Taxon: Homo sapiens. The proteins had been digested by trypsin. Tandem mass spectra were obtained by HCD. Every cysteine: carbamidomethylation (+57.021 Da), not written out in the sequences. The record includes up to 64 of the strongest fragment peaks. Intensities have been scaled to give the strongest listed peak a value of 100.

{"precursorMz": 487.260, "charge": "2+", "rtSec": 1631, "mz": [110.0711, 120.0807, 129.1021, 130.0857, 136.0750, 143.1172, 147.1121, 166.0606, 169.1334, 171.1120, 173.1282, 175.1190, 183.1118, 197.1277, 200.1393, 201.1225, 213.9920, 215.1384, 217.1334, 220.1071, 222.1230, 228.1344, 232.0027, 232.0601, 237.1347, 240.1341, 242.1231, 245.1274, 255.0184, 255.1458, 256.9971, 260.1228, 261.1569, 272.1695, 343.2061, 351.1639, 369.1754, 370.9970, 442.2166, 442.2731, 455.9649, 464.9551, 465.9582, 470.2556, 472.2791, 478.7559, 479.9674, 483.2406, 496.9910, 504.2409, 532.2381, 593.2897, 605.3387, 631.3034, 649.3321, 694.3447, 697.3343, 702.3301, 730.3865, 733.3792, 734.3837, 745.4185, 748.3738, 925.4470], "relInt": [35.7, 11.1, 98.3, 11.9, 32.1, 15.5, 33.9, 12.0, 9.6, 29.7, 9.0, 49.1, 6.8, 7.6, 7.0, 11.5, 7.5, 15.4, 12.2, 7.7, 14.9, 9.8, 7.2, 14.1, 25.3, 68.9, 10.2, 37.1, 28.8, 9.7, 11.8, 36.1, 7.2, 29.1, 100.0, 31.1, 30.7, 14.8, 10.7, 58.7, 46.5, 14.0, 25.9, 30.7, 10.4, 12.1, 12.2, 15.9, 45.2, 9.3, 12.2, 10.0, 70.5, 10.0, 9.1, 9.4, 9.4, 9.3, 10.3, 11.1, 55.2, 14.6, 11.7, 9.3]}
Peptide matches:
1) [Gln->pyro-Glu]-QKEYVAPR - 99%
Monoisotopic mass: 972.5029 Da; Cleavages seen: 6 of 7; Protein match: Importin-8 (IPO8, O15397); Position in protein: 314-321; Residues the ladder does not order: Q1-K2
Peak labels: y(1) 175.1190; y(2) 272.1695; y(3) 343.2061; y(4) 442.2731; y(5) 605.3387; y(6) 734.3837; b(2) 240.1341; b(3) 369.1754; b(4) 532.2381; b(5) 631.3034; y(2)-NH3 255.1458; b(2)-H2O 222.1230; b(3)-H2O 351.1639; a(4) 504.2409; Imm-Y 136.0750